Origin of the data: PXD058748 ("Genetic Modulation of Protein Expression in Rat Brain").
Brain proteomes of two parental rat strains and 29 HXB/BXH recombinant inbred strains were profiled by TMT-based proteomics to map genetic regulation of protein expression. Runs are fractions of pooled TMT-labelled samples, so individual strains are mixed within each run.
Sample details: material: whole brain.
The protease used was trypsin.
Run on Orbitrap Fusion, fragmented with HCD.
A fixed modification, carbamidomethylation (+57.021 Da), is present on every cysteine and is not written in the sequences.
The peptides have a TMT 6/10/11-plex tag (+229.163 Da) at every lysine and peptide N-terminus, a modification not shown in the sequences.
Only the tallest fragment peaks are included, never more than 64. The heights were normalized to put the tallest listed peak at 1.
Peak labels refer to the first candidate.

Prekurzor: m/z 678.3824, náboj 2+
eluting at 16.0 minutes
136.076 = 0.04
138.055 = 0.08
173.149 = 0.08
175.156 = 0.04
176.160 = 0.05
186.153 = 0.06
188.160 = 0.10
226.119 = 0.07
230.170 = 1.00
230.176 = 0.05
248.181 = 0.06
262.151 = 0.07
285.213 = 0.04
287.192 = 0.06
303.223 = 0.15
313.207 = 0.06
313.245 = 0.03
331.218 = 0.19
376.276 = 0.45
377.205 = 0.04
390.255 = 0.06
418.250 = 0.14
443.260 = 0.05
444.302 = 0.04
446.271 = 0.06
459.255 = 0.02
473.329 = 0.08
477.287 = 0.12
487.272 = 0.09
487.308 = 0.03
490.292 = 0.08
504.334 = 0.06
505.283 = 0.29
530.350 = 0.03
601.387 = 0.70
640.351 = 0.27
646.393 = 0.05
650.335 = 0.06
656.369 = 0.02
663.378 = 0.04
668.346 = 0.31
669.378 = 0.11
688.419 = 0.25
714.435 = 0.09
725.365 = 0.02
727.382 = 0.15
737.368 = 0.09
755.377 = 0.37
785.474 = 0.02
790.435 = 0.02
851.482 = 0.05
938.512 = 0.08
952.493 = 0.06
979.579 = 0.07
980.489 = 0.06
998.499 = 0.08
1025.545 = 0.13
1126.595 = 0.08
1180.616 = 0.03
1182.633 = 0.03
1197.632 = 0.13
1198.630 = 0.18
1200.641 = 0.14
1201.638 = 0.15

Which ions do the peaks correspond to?
136.076 → Imm-Y
226.119 → internal PQ
230.170 → cleaved tag
303.223 → a_1
331.218 → b_1
376.276 → y_1
390.255 → a_2
418.250 → b_2
477.287 → a_3
487.272 → b_3-H2O
487.308 → y_2-NH3
504.334 → y_2
505.283 → b_3
601.387 → y_3
640.351 → a_4
650.335 → b_4-H2O
668.346 → b_4
669.378 → prec-H2O++
688.419 → y_4
727.382 → a_5
737.368 → b_5-H2O
755.377 → b_5
851.482 → y_5
938.512 → y_6
952.493 → a_7
980.489 → b_7
1025.545 → y_7

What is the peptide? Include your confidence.
TSSYSPQK
Assignment confidence: secure